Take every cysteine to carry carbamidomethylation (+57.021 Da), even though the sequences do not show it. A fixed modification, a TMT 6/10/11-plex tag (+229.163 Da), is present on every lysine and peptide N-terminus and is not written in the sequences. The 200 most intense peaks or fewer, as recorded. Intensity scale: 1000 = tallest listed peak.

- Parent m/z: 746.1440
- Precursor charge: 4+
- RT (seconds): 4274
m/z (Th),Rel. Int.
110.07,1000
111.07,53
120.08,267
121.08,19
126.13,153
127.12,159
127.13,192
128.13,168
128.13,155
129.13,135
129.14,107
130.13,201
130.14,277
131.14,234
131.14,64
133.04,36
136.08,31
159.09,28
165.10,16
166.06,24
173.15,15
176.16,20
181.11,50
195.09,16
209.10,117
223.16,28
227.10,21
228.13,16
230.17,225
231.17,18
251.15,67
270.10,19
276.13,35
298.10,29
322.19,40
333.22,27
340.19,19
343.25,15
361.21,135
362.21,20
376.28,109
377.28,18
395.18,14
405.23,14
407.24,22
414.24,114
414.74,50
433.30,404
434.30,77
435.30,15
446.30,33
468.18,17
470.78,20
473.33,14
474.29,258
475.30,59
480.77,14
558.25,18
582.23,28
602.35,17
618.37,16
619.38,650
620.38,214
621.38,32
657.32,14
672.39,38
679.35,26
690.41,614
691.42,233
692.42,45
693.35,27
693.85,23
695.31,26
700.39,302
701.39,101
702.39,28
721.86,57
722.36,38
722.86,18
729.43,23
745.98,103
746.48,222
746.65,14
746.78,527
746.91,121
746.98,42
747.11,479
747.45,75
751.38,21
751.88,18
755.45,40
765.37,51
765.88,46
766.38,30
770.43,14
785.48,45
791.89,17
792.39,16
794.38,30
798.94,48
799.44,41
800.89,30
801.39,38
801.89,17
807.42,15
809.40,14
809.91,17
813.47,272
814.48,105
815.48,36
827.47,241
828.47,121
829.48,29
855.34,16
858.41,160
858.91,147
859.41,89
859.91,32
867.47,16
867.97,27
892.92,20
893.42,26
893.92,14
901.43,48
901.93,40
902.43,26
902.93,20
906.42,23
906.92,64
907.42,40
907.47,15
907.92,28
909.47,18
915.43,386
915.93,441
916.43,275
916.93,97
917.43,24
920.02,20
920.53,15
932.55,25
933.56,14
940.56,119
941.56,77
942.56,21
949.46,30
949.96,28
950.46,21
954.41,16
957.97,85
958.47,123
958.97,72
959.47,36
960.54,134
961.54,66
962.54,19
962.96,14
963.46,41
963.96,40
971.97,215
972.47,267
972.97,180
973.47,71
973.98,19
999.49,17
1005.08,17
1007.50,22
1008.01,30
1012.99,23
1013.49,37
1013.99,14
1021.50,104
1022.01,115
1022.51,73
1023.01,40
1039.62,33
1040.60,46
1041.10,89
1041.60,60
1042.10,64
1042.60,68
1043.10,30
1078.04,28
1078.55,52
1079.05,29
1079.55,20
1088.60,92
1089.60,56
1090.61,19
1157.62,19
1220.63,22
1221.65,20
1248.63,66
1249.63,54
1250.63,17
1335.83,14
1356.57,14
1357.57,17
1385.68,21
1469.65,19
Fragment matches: 376.28 -> y1 +K | 433.30 -> y2 +G | 619.38 -> y3 +W | 690.41 -> y4 +A | 827.47 -> y5 +H | 414.24 -> y5²⁺ | 940.56 -> y6 +L | 470.78 -> y6²⁺ | 1039.62 -> y7 +V | 770.43 -> y12²⁺ | 798.94 -> y13²⁺ +G | 867.47 -> y14²⁺ +H | 361.21 -> b1 +M | 474.29 -> b2 +L | 700.39 -> b4 +PE | 813.47 -> b5 +L | 960.54 -> b6 +F | 1088.60 -> b7 +Q | 1248.63 -> b8 +C | 1385.68 -> b9 +H | 693.35 -> b9²⁺ | 721.86 -> b10²⁺ +G | 765.37 -> b11²⁺ +S | 800.89 -> b12²⁺ +A | 858.41 -> b13²⁺ +D | 915.43 -> b14²⁺ +N | 971.97 -> b15²⁺ +L | 1021.50 -> b16²⁺ +V | 1078.04 -> b17²⁺ +L | 602.35 -> y3-NH3 | 791.89 -> b12-H2O²⁺ | 906.42 -> b14-H2O²⁺ | 906.92 -> b14-NH3²⁺ | 962.96 -> b15-H2O²⁺ | 963.46 -> b15-NH3²⁺ | 1012.99 -> b16-NH3²⁺ | 333.22 -> a1 | 446.30 -> a2 | 672.39 -> a4 | 785.48 -> a5 | 932.55 -> a6 | 1220.63 -> a8 | 181.11 -> HA-CO internal | 195.09 -> HG internal | 209.10 -> HA internal | 223.16 -> LH-CO internal | 227.10 -> PE internal | 228.13 -> NL internal | 251.15 -> LH internal | 270.10 -> CH-CO internal | 276.13 -> FQ internal | 298.10 -> CH internal | 322.19 -> LHA internal | 340.19 -> LPE internal | 395.18 -> HAW internal | 110.07 -> imm. H | 120.08 -> imm. F | 133.04 -> imm. C(cam) | 159.09 -> imm. W | 230.17 -> cleaved tag | 126.13 -> reporter | 127.12 -> reporter | 127.13 -> reporter | 128.13 -> reporter | 128.13 -> reporter | 129.13 -> reporter | 129.14 -> reporter | 130.13 -> reporter | 130.14 -> reporter | 131.14 -> reporter | 131.14 -> reporter | 111.07 -> imm. H isotope | 121.08 -> imm. F isotope | 231.17 -> cleaved tag isotope | 362.21 -> b1 isotope | 377.28 -> y1 isotope | 414.74 -> y5²⁺ isotope | 434.30 -> y2 isotope | 435.30 -> y2 2nd isotope | 475.30 -> b2 isotope | 620.38 -> y3 isotope | 621.38 -> y3 2nd isotope | 691.42 -> y4 isotope | 692.42 -> y4 2nd isotope | 693.85 -> b9²⁺ isotope | 701.39 -> b4 isotope | 702.39 -> b4 2nd isotope | 722.36 -> b10²⁺ isotope | 722.86 -> b10²⁺ 2nd isotope | 765.88 -> b11²⁺ isotope | 766.38 -> b11²⁺ 2nd isotope | 792.39 -> b12-H2O²⁺ isotope | 799.44 -> y13²⁺ isotope | 801.39 -> b12²⁺ isotope | 801.89 -> b12²⁺ 2nd isotope | 814.48 -> b5 isotope | 815.48 -> b5 2nd isotope | 828.47 -> y5 isotope | 829.48 -> y5 2nd isotope | 858.91 -> b13²⁺ isotope | 859.41 -> b13²⁺ 2nd isotope | 859.91 -> b13²⁺ 3rd isotope | 867.97 -> y14²⁺ isotope | 907.42 -> b14-NH3²⁺ isotope | 907.92 -> b14-NH3²⁺ 2nd isotope | 915.93 -> b14²⁺ isotope | 916.43 -> b14²⁺ 2nd isotope | 916.93 -> b14²⁺ 3rd isotope | 933.56 -> a6 isotope | 941.56 -> y6 isotope | 942.56 -> y6 2nd isotope | 961.54 -> b6 isotope | 962.54 -> b6 2nd isotope | 963.96 -> b15-NH3²⁺ isotope | 972.47 -> b15²⁺ isotope | 972.97 -> b15²⁺ 2nd isotope | 973.47 -> b15²⁺ 3rd isotope | 1013.49 -> b16-NH3²⁺ isotope | 1013.99 -> b16-NH3²⁺ 2nd isotope | 1022.01 -> b16²⁺ isotope | 1022.51 -> b16²⁺ 2nd isotope | 1023.01 -> b16²⁺ 3rd isotope | 1078.55 -> b17²⁺ isotope | 1079.05 -> b17²⁺ 2nd isotope | 1079.55 -> b17²⁺ 3rd isotope | 1089.60 -> b7 isotope | 1090.61 -> b7 2nd isotope | 1249.63 -> b8 isotope | 1250.63 -> b8 2nd isotope
Proposed peptide: MLPELFQCHGSADNLVLHAWGK
Match probability: 0.99
Chemical formula: C129[13C]8H211N33[15N]2O35S2 | Calculated mass: 2980.5457 Da | Matched intensity: 79% | Bonds covered: 20 of 21 | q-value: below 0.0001 | Protein match: Lysophospholipase-like protein 1 (Lyplal1, Q3UFF7) | Location: 168-189 | Species: Mus musculus

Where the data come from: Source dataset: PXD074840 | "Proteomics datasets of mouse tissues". Organism of origin: Mus musculus. Protein cleavage by trypsin. The measurements used Orbitrap Exploris 240 as the mass spectrometer and HCD for fragmentation.